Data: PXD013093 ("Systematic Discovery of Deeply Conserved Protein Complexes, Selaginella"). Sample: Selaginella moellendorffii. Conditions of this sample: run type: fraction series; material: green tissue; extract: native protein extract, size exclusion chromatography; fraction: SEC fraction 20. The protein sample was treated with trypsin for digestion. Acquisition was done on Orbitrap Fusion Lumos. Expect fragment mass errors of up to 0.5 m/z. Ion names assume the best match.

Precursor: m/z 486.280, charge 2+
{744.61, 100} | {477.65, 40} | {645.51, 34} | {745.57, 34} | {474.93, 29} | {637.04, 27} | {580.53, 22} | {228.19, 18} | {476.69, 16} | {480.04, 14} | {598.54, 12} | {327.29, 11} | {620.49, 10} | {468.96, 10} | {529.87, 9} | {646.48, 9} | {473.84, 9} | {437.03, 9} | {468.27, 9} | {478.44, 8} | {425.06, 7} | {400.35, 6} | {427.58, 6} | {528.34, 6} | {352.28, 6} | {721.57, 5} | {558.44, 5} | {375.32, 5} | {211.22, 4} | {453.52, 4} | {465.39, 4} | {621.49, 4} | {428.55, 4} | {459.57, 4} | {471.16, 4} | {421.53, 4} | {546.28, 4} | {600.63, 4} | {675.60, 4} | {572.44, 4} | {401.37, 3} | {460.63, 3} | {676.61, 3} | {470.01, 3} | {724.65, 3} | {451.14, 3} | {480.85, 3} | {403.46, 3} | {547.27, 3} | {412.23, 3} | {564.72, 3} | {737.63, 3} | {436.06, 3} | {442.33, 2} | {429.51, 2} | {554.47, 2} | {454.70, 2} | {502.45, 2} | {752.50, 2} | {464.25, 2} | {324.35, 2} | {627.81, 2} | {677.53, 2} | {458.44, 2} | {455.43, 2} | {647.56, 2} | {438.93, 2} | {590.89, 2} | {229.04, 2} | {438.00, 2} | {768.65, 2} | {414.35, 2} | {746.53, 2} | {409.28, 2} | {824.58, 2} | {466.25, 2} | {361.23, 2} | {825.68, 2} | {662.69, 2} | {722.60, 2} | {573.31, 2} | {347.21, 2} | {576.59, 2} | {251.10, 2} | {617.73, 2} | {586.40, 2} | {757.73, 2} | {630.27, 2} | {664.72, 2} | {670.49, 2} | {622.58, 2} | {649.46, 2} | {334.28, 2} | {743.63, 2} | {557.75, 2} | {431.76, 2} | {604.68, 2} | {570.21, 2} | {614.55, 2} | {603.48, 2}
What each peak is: 558.44 is y5, 645.51 is y6 +S, 744.61 is y7 +V, 437.03 is y8++ +Q, 228.19 is b2 +VQ, 327.29 is b3 +V, 414.35 is b4 +S, 211.22 is b2-NH3, 477.65 is precursor-H2O++, 646.48 is y6 M+1, 745.57 is y7 M+1
Likeliest peptide: VQVSPNVTK (prob. 0.99)
Modifications: none; Monoisotopic mass: 970.5447 Da; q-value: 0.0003; Precursor neutral mass: 970.545 Da; Residues the ladder does not order: P5-K9